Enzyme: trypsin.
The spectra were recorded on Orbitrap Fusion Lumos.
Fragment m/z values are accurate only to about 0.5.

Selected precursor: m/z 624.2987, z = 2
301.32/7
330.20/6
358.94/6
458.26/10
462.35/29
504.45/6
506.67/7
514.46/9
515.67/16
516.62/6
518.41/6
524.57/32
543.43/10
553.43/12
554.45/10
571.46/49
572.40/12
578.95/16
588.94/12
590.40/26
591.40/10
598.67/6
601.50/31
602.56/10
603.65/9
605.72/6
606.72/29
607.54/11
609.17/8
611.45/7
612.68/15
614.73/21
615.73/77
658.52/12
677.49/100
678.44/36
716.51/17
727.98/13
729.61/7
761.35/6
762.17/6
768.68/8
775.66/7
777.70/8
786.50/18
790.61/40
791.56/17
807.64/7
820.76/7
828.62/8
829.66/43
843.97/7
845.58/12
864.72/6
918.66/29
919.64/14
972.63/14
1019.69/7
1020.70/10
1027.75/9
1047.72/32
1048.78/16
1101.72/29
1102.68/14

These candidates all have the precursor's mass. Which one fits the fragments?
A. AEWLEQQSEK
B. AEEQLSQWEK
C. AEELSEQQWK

B, AEEQLSQWEK. Matched b and y ions: 5 for A, 15 for B and 6 for C.

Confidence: 99%
Annotated peaks: 330.20 b3, 458.26 b4, 462.35 y3, 524.57 y8^2+, 543.43 a5, 553.43 b5-H2O, 571.46 b5, 572.40 b5 M+1, 588.94 y9^2+, 590.40 y4, 591.40 y4 M+1, 615.73 precursor-H2O^2+, 658.52 b6, 677.49 y5, 678.44 y5 M+1, 786.50 b7, 790.61 y6, 791.56 y6 M+1, 918.66 y7, 919.64 y7 M+1, 972.63 b8, 1047.72 y8, 1048.78 y8 M+1, 1101.72 b9, 1102.68 b9 M+1